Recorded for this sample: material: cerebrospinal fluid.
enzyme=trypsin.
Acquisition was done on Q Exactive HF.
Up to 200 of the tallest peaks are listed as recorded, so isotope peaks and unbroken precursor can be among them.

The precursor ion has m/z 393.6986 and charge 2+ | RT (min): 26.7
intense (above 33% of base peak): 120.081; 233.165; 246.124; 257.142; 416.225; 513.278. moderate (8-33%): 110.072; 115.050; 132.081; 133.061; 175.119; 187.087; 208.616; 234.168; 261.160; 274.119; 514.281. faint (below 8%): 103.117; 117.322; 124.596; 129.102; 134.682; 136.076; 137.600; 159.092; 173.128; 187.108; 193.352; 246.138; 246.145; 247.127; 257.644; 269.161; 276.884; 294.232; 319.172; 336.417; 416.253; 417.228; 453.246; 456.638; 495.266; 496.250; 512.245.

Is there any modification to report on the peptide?
Nope.

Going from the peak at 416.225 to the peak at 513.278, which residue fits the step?
Gap: 97.053 | Match: proline (P) | Residue mass: 97.053

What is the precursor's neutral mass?
The m/z less the proton mass (1.00728), all multiplied by 2, is 785.383 Da.

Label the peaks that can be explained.
175.12: y(1) +R; 319.17: y(3) +GS; 416.23: y(4) +P; 208.62: y(4)(2+); 513.28: y(5) +P; 257.14: y(5)(2+); 274.12: b(2) +SW; 495.27: y(5)-H2O; 496.25: y(5)-NH3; 246.12: a(2); 159.09: Imm-W; 247.13: a(2) M+1; 257.64: y(5)(2+) M+1; 417.23: y(4) M+1; 514.28: y(5) M+1

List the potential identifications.
#1 SWPPGSR | 95%